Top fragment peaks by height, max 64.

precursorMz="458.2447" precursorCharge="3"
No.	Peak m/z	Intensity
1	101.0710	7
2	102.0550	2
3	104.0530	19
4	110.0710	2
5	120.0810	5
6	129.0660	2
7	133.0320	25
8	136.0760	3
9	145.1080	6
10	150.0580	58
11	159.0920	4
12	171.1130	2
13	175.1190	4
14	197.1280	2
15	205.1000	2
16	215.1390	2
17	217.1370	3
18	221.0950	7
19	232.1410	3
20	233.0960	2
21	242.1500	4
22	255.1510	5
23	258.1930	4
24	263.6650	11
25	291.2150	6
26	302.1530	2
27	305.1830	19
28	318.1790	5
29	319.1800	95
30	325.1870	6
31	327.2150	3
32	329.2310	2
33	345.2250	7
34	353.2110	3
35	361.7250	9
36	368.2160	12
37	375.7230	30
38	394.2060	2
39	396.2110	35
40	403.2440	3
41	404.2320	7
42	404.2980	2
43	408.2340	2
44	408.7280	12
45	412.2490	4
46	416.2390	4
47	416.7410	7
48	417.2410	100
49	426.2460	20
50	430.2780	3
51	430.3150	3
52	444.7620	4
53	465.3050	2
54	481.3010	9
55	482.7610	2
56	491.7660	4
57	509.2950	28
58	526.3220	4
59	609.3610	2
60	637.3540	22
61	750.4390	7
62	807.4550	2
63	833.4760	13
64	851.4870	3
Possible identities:
- [+144.1021]-GGHLQLTMLGAM: 99%
Chemical formula: C56[13C]3H101N16[15N]O16S2
Calculated mass: 1371.7125 Da
Precursor mass error: -0.1 ppm
Backbone bonds with an ion: 8 of 11
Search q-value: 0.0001
Observed mass: 1371.712 Da
Termini: one end was not made by the enzyme
Explained peaks: {"Q immonium": 101.07, "M immonium": 104.05, "H immonium": 110.07, "internal GA": 129.07, "whole tag": 145.11, "y1": 150.06, "internal LG": 171.11, "internal LT-H2O": 197.13, "internal TM-CO": 205.10, "internal LT": 215.14, "y2": 221.10, "internal TM": 233.10, "internal LQ": 242.15, "b4++": 255.15, "internal MLG": 302.15, "b5++": 319.18, "a3": 368.22, "b6++": 375.72, "b3": 396.21, "b7-H2O++": 417.24, "b7++": 426.25, "a4": 481.30, "b8-H2O++": 482.76, "b8++": 491.77, "b4": 509.30, "a5": 609.36, "b5": 637.35, "b6": 750.44, "b7-H2O": 833.48, "b7": 851.49}

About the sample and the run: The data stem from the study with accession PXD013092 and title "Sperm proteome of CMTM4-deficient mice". Source organism: Mus musculus. Experimental condition: material: sperm; itraq mix: Cmtm4 knockout and wild type. The peptides come from proteins digested with trypsin. The instrument in this experiment was Q Exactive.